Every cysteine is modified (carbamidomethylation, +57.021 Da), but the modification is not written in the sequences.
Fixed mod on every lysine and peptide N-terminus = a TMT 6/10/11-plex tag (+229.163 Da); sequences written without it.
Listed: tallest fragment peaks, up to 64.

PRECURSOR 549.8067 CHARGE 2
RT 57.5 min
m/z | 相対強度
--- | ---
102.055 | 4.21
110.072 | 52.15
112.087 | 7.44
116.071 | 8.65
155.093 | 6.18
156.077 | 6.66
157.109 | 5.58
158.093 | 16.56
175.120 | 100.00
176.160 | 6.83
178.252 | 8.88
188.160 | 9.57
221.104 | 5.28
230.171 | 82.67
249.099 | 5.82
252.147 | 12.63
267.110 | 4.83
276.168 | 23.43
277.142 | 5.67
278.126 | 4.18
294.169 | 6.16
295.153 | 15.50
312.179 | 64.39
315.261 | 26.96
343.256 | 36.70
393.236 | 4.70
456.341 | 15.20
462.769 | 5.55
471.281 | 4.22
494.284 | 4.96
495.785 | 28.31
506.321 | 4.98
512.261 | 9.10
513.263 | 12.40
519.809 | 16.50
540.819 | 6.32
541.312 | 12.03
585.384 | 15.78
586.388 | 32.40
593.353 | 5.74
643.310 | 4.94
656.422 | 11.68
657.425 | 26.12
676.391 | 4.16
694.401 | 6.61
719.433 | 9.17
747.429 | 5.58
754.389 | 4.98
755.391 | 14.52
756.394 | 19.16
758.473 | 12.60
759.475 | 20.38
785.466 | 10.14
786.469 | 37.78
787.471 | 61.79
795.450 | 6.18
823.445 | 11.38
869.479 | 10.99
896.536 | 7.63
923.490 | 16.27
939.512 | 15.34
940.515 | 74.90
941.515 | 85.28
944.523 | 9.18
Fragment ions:
175.120,y1
276.168,y2
343.256,b1
506.321,b2
593.353,b3
694.401,b4
823.445,b5
157.109,y1-H2O
158.093,y1-NH3
676.391,b4-H2O
315.261,a1
795.450,a5
102.055,imm E
112.087,imm R-NH3
230.171,cleaved tag
Peptide: IYSTETR (prob. 99%)
Modifications: only the fixed ones; Formula: C45[13C]4H80N11[15N]O16; Monoisotopic mass: 1097.5920 Da; Error: +6.2 ppm; Backbone bonds with an ion: 6 of 6; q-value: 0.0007; Source protein: Lipid II isoglutaminyl synthase (glutamine-hydrolyzing) subunit MurT (murT, B8G283); Location: 210-216; Measured neutral mass: 1097.599 Da; Stretches of unproven order: none
Probable second peptide in the scan: ILEAEHR [z=2] - y2 312.179, b2 456.341, y4 512.261, b3 585.384, b4 656.422, y6 754.389, b5 785.466

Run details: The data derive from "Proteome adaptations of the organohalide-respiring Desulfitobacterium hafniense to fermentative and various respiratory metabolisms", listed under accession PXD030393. Sample: Desulfitobacterium hafniense DCB-2. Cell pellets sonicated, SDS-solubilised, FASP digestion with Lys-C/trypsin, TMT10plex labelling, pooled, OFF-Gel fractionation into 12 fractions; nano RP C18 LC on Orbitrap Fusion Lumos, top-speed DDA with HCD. Sample conditions: strain: DCB-2; material: cells; extract: OFF-Gel peptide fraction; fraction: 05. Protease for the digest: trypsin. Which instrument and fragmentation? Orbitrap Fusion Lumos and HCD.